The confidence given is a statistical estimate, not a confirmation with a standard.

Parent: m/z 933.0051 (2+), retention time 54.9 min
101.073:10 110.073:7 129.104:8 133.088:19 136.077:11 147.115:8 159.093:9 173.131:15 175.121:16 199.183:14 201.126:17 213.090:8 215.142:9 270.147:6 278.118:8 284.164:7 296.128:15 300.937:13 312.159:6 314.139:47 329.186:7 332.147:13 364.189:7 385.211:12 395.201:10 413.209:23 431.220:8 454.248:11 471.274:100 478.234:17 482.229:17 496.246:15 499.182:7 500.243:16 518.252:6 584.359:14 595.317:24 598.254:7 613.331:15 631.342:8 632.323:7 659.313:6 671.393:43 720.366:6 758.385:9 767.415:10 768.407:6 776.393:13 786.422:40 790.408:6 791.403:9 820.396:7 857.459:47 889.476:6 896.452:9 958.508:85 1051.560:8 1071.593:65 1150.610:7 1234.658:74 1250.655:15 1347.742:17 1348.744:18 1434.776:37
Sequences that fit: {"ETTVSLYLTADSLPQAR": 0.90}
PTMs: none; Molecular formula: C81H133N21O29; Explained intensity: 71%; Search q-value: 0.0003; From protein: DNA-directed RNA polymerase subunit epsilon (rpoY, A0A9Q3SXA8); Species: Leuconostoc gasicomitatum; Order not shown by the fragments: E1-T3, P14-A16
Identified fragments: 101.073 (imm(Q)), 136.077 (imm(Y)), 173.131 (int. TV-28), 175.121 (y1), 201.126 (int. TV), 213.090 (b2-18), 215.142 (int. LT), 314.139 (b3-18), 332.147 (b3), 364.189 (int. SLY), 413.209 (b4-18), 431.220 (b4), 454.248 (y4-17), 471.274 (y4), 500.243 (b5-18), 518.252 (b5), 584.359 (y5), 613.331 (b6-18), 631.342 (b6), 671.393 (y6), 768.407 (y7-18), 776.393 (b7-18), 786.422 (y7), 857.459 (y8), 889.476 (b8-18), 958.508 (y9), 1071.593 (y10), 1234.658 (y11), 1347.742 (y12), 1348.744 (y12+i), 1434.776 (y13)

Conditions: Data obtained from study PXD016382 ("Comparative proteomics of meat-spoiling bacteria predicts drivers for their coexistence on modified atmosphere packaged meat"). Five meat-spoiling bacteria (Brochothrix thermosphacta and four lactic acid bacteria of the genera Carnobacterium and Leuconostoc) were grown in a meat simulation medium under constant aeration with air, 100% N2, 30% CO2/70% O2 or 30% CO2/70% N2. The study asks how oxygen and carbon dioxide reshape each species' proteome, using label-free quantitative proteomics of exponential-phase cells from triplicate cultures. Sample conditions: material: bacterial cells; medium: meat simulation medium; time: exponential growth phase. Enzyme: trypsin. Spectra were acquired by HCD fragmentation; the instrument was Q Exactive HF-X.